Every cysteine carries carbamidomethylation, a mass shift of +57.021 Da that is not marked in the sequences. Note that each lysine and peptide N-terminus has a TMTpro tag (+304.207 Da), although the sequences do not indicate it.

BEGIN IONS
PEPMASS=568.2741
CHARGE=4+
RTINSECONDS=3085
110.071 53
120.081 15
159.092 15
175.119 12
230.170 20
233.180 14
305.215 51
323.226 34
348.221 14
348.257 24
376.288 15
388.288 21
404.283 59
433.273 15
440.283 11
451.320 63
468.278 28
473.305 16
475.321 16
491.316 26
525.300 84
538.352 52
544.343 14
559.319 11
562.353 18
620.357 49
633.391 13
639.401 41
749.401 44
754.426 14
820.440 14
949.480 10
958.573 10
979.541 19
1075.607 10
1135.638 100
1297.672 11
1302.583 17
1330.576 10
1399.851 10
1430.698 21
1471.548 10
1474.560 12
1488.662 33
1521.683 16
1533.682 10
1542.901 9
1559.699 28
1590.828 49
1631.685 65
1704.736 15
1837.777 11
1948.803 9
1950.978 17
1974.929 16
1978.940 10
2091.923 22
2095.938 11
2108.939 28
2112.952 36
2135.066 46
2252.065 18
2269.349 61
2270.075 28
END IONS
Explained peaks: immonium W at 159.092, whole tag at 305.215, a1 at 376.288, b1 at 404.283, y1 at 451.320, b2-18 at 473.305, b2 at 491.316, y2 at 538.352, b3 at 620.357, y3 at 639.401, b4 at 749.401, y4 at 754.426, b5 at 820.440, a9 at 1302.583, b9 at 1330.576, y10 at 1521.683, b11 at 1631.685, parent at 2270.075
Top hit: VSEEAESQQWDTSK with a calcium ion in place of two protons (+37.947 Da); the site is not settled (90%)

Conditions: The sample comes from Rattus norvegicus. Experimental condition: material: hippocampus; time: aged (70 weeks old at start); tmt mix: ethanol gavage and water gavage rats; fraction: 13. Enzymatic digestion was performed using trypsin. MS/MS acquired on Q Exactive HF.